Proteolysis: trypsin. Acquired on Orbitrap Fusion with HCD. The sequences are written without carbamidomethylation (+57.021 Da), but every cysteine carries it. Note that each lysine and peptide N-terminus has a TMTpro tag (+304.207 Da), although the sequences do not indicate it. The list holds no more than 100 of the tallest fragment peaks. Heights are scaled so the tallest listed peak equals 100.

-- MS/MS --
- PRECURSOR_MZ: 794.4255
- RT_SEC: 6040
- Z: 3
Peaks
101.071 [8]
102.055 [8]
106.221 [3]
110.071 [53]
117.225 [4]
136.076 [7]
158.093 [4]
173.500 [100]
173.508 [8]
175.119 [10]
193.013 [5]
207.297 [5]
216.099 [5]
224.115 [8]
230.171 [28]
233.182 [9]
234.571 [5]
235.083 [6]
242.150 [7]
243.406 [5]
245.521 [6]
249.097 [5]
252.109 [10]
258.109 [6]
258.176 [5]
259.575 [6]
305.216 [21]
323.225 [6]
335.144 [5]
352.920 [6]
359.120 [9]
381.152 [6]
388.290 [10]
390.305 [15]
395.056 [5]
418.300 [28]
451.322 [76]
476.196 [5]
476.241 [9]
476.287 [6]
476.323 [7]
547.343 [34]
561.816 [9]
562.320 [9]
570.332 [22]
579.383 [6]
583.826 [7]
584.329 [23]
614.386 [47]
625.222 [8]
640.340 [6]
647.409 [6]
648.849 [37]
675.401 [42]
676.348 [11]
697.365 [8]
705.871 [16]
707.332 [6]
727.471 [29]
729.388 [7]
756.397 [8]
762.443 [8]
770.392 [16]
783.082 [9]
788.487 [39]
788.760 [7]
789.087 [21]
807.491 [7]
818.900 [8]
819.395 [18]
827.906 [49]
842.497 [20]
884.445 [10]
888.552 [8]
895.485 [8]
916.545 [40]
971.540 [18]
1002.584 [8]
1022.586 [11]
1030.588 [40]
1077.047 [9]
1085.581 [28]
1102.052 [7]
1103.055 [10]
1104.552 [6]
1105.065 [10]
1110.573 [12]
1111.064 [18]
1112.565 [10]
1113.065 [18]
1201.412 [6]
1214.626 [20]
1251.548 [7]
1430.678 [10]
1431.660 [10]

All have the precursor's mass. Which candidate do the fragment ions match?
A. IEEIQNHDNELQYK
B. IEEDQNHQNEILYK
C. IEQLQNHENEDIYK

IEQLQNHENEDIYK, listed as C. Matching the b and y ions to the spectrum gives 5 for A, 7 for B and 20 for C.

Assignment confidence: 0.99
Peak labels: 451.32 = y_1, 614.39 = y_2, 727.47 = y_3, 842.50 = y_4, 971.54 = y_5, 1085.58 = y_6, 1214.63 = y_7, 676.35 = y_8^2+, 418.30 = b_1, 547.34 = b_2, 675.40 = b_3, 788.49 = b_4, 916.55 = b_5, 1030.59 = b_6, 584.33 = b_7^2+, 648.85 = b_8^2+, 705.87 = b_9^2+, 770.39 = b_10^2+, 827.91 = b_11^2+, 884.45 = b_12^2+, 640.34 = b_8-NH3^2+, 818.90 = b_11-H2O^2+, 819.40 = b_11-NH3^2+, 390.31 = a_1, 647.41 = a_3, 888.55 = a_5, 224.12 = internal NH-CO, 242.15 = internal QL, 252.11 = internal NH, 258.11 = internal EQ, 359.12 = internal NED, 381.15 = internal NHE, 101.07 = imm(Q), 102.06 = imm(E), 110.07 = imm(H), 136.08 = imm(Y), 305.22 = whole tag